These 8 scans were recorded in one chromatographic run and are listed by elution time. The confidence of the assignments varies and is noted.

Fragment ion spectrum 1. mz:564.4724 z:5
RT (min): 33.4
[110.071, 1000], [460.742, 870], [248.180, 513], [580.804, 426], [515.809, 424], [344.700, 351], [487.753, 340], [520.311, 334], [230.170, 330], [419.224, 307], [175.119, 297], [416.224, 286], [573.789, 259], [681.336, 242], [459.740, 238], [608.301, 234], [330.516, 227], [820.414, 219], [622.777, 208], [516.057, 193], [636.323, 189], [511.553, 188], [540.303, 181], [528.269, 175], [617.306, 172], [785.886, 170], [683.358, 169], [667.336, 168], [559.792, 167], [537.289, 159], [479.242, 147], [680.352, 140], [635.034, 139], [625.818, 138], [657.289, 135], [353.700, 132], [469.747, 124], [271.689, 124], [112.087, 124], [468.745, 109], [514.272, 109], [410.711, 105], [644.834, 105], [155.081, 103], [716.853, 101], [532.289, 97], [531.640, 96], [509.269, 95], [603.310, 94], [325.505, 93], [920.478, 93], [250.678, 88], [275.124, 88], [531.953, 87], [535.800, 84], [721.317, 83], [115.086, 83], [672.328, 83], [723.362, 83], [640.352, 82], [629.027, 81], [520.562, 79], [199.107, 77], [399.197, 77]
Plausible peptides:
* (tmt)-TSNRYS(ph)PESQAQSVHHQRPGSR	0.95
Theoretical neutral mass: 2817.3259 Da | Explained intensity: 59% | Protein: Nuclear receptor corepressor 1 (NCOR1, O75376) | Protein's organism: Homo sapiens | Observed mass: 2817.326 Da
Annotated peaks: y1 (175.119), y4 (416.224), y7 2+ (419.224), y8 2+ (487.753), y8 3+ (325.505), y9 2+ (537.289), y10 2+ (580.804), y11 2+ (644.834), y12 2+ (680.352), b3 (532.289), b4 2+ (344.700), b8 2+ (622.777), y4-NH3 (399.197), y6-NH3 (683.358), y7-NH3 (820.414), y7-NH3 2+ (410.711), y8-NH3 2+ (479.242), y11-NH3 2+ (636.323), b6-H3PO4 (920.478), b6-H3PO4 2+ (460.742), b7-H3PO4 2+ (509.269), b8-H3PO4 2+ (573.789), b9-H3PO4 2+ (617.306), b9-H2O 2+ (657.289), b10-H3PO4 2+ (681.336), b10-H2O 2+ (721.317), b11-H3PO4 2+ (716.853), int. PG (155.081), int. HH (275.124), imm. H (110.071), imm. R-NH3 (112.087), intact tag (230.170)

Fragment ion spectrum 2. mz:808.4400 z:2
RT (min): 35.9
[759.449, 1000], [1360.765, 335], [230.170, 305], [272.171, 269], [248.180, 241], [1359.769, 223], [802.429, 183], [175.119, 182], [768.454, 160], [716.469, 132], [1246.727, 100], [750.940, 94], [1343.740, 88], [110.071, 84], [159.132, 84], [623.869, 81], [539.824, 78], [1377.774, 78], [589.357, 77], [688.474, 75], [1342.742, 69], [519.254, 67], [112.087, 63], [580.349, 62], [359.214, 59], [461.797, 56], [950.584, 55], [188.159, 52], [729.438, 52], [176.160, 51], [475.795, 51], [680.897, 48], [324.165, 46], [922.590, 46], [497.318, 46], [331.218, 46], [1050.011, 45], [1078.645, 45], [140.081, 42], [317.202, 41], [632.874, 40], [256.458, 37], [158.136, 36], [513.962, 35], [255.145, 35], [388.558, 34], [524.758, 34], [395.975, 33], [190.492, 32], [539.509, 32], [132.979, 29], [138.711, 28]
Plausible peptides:
* (tmt)-EK(tmt)PHAGVS(ph)PR	0.99
Theoretical neutral mass: 1614.8649 Da | Explained intensity: 56% | Protein: Lysine-specific demethylase 9 (RSBN1, Q5VWQ0) | Protein's organism: Homo sapiens | Observed mass: 1614.865 Da
Annotated peaks: y1 (175.119), y2 (272.171), b1 (359.214), b2 (716.469), b4 (950.584), b6 (1078.645), b6 2+ (539.824), b7 2+ (589.357), y2-NH3 (255.145), y8-H3PO4 (802.429), b7-H2O 2+ (580.349), b8-H3PO4 (1246.727), b8-H3PO4 2+ (623.869), a1 (331.218), a2 (688.474), a4 (922.590), p-H3PO4 2+ (759.449), imm. H (110.071), imm. R-NH3 (112.087), intact tag (230.170)

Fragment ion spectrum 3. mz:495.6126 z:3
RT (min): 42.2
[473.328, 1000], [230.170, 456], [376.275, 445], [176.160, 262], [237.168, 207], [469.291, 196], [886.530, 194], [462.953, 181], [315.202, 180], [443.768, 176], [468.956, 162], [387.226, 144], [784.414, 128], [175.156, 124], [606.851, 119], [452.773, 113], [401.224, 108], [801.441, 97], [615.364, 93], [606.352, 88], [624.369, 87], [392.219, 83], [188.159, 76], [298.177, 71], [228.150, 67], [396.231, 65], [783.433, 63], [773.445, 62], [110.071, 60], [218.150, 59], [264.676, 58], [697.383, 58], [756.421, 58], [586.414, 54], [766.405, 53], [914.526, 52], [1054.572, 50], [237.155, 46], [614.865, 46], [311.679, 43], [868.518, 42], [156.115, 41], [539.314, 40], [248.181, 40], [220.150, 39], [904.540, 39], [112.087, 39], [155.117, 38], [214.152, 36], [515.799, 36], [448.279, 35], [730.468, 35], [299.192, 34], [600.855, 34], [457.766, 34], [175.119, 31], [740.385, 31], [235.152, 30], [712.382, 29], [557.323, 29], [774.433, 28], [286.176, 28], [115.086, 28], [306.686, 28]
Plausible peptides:
* (tmt)-S(ph)RTTGSLPK(tmt)	0.50
* (tmt)-SRTT(ph)GSLPK(tmt)	0.35
* (tmt)-SRT(ph)TGSLPK(tmt)	0.05
Protein: Deoxynucleotidyltransferase terminal-interacting protein 2 (DNTTIP2, Q5QJE6) | Protein's organism: Homo sapiens | Observed mass: 1483.816 Da
Annotated peaks, taking the likeliest candidate: y1 (376.275), y2 (473.328), y2 2+ (237.168), y3 (586.414), y5 (730.468), b2-H3PO4 2+ (228.150), b6-H3PO4 (801.441), b6-H3PO4 2+ (401.224), b7-H3PO4 (914.526), b7-H3PO4 2+ (457.766), p-H3PO4 3+ (462.953), int. SLP (298.177), imm. R-NH3 (112.087), intact tag (230.170)

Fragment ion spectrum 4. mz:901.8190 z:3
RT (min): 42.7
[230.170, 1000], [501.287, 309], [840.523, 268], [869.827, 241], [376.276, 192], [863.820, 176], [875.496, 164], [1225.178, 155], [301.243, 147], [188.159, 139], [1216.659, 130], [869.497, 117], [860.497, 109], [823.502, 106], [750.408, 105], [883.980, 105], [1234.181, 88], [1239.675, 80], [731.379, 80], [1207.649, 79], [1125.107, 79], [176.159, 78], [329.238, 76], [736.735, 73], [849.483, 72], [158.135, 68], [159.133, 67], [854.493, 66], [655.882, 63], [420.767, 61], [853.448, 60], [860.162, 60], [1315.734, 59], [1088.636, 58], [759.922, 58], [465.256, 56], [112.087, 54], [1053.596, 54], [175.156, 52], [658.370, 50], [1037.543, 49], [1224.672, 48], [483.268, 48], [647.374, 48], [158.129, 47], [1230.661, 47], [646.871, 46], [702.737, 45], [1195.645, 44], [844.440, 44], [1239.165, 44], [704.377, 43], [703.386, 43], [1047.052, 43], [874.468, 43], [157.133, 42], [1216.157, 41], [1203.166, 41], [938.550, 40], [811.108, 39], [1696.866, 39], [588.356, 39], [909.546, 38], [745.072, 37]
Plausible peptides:
* (tmt)-VGDTEK(tmt)PEPERS(ph)PPNRK(tmt)	0.99
Theoretical neutral mass: 2702.4361 Da | Explained intensity: 42% | Protein: Splicing factor C9orf78 (C9orf78, Q9NZ63) | Protein's organism: Homo sapiens | Observed mass: 2702.435 Da
Annotated peaks: y1 (376.276), y5 (840.523), y5 2+ (420.767), b1 (329.238), b3 (501.287), b5 (731.379), b6 (1088.636), y5-NH3 (823.502), y6-H3PO4 (909.546), b15-H3PO4 2+ (1037.543), a1 (301.243), a5 (703.386), int. PPNR (465.256), int. TEK(tmt) (588.356), imm. R-NH3 (112.087), intact tag (230.170)

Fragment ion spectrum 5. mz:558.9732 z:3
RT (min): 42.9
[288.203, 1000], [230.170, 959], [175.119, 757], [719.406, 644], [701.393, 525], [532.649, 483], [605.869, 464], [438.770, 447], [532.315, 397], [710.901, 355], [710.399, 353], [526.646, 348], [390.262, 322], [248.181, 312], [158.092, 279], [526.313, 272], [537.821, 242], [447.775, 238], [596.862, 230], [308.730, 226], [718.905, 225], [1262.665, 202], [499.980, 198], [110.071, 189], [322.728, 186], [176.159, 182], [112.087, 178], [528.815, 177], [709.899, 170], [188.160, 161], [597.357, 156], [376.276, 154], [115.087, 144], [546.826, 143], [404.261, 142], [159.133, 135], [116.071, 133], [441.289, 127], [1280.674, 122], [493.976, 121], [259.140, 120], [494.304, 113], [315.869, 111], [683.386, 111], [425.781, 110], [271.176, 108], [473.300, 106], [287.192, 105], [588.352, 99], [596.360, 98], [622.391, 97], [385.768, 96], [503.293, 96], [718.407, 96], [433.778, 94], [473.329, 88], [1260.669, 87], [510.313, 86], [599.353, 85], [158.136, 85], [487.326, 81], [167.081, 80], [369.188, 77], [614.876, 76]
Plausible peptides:
* (tmt)-GK(tmt)YS(ph)PTVQTR	0.99
Theoretical neutral mass: 1673.8908 Da | Explained intensity: 33% | Protein: Periplakin (PPL, O60437) | Protein's organism: Homo sapiens | Observed mass: 1673.898 Da
Annotated peaks: y1 (175.119), y4 (503.293), y6 (701.393), b1 (287.192), b2 2+ (322.728), b3 2+ (404.261), y1-NH3 (158.092), y2-NH3 (259.140), y6-H2O (683.386), b4-H3PO4 2+ (438.770), b6-H3PO4 2+ (537.821), p-H3PO4 3+ (526.313), imm. R-NH3 (112.087), intact tag (230.170), p-H3PO4 3+ isotope (526.646)

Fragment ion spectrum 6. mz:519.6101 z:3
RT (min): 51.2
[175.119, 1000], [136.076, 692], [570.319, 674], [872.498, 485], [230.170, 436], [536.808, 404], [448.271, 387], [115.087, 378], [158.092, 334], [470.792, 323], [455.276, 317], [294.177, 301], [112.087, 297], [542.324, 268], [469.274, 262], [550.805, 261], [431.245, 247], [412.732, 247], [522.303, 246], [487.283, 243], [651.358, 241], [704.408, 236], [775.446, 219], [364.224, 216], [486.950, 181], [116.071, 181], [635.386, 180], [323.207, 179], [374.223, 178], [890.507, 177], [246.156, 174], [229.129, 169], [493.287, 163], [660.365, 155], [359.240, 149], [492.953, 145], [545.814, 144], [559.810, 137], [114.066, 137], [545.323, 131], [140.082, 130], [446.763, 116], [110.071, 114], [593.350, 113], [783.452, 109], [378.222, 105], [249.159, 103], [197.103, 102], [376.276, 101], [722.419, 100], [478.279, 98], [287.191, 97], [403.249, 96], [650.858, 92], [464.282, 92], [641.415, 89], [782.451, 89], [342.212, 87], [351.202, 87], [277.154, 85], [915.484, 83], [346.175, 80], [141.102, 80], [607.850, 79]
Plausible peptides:
* (tmt)-GSGRPAS(ph)LYLAR	0.99
Theoretical neutral mass: 1555.8075 Da | Explained intensity: 57% | Protein: Dedicator of cytokinesis protein 6 (DOCK6, Q96HP0) | Protein's organism: Homo sapiens | Observed mass: 1555.808 Da
Annotated peaks: y1 (175.119), y2 (246.156), y3 (359.240), y4 (522.303), y5 (635.386), b1 (287.191), b2 (374.223), b3 (431.245), b4 2+ (294.177), b6 2+ (378.222), y1-NH3 (158.092), y2-NH3 (229.129), y3-NH3 (342.212), y6-H3PO4 (704.408), y7-H3PO4 (775.446), y8-H3PO4 (872.498), b4-NH3 (570.319), b7-H3PO4 2+ (412.732), b8-H3PO4 2+ (469.274), b9-H3PO4 2+ (550.805), a3 (403.249), p-H3PO4 3+ (486.950), int. LY-CO (249.159), int. LY (277.154), imm. R-NH3 (112.087), imm. Y (136.076), intact tag (230.170), p-H3PO4 3+ isotope (487.283)

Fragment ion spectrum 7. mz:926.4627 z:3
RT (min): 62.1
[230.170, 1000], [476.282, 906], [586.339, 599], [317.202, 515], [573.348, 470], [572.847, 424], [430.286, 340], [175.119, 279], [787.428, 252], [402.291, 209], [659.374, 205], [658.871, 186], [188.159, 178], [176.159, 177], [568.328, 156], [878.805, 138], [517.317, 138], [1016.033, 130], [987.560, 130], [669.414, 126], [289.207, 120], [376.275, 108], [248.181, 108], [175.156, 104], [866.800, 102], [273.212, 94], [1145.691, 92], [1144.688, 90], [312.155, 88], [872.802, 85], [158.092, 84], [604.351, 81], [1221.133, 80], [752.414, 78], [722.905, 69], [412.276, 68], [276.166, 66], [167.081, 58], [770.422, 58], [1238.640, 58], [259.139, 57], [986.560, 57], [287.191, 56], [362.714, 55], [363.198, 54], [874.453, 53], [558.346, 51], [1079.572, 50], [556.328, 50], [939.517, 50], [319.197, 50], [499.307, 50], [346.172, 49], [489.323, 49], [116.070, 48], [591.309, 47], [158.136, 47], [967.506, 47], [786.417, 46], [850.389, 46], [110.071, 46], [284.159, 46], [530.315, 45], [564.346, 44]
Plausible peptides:
* (tmt)-SISS(ph)PSVSSETM(ox)DK(tmt)PVDLSTR	0.65
* (tmt)-SISSPS(ph)VSSETM(ox)DK(tmt)PVDLSTR	0.25
Protein: E3 SUMO-protein ligase RanBP2 (RANBP2, P49792) | Protein's organism: Homo sapiens | Observed mass: 2776.366 Da
Annotated peaks, taking the likeliest candidate: y1 (175.119), y2 (276.166), y3 (363.198), y4 (476.282), y5 (591.309), y7 (787.428), y8 (1144.688), y8 2+ (572.847), b1 (317.202), b2 (430.286), b3 (517.317), y1-NH3 (158.092), y2-NH3 (259.139), y3-NH3 (346.172), b2-H2O (412.276), b3-H2O (499.307), b4-H3PO4 (586.339), b6-H3PO4 (770.422), b6-H2O (850.389), a1 (289.207), a2 (402.291), a3 (489.323), int. PSV (284.159), int. PVD (312.155), int. DK(tmt)PV (669.414), intact tag (230.170), y8 2+ isotope (573.348), y8 isotope (1145.691)

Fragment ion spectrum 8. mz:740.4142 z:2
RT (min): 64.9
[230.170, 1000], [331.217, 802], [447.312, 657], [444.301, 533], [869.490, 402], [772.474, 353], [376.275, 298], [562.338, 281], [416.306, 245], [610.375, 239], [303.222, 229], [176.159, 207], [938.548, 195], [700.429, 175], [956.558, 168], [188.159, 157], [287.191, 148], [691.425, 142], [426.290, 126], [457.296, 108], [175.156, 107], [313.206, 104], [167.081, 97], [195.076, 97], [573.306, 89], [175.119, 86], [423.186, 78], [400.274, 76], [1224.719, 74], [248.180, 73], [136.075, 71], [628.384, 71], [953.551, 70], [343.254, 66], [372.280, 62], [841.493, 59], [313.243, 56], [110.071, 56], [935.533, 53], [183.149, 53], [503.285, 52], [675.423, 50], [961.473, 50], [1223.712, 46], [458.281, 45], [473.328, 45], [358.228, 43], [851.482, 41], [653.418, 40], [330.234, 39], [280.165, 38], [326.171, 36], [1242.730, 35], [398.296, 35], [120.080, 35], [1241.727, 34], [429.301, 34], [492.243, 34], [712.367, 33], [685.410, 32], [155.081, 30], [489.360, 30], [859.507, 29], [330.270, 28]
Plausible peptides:
* (tmt)-TLPS(ph)PIDAK(tmt)	0.99
Theoretical neutral mass: 1478.8151 Da | Explained intensity: 60% | Protein: DNA-binding protein RFX7 (RFX7, Q2KHR2) | Protein's organism: Homo sapiens | Observed mass: 1478.814 Da
Annotated peaks: y1 (376.275), y2 (447.312), y3 (562.338), y4 (675.423), y5 (772.474), b1 (331.217), b2 (444.301), y2-H2O (429.301), y6-H3PO4 (841.493), y7-H3PO4 (938.548), b2-H2O (426.290), b4-H3PO4 (610.375), b7-H3PO4 (935.533), a1 (303.222), a2 (416.306), p-H3PO4 2+ (691.425), int. PID (326.171), intact tag (230.170)

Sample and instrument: The origin of the sample is Homo sapiens. Sample conditions: material: biliary tract cancer cells; strain: KKU-213; time: 30 min; extract: Fe(III)-IMAC phosphopeptide enrichment. The proteins were cleaved with trypsin. These spectra were measured on Q Exactive.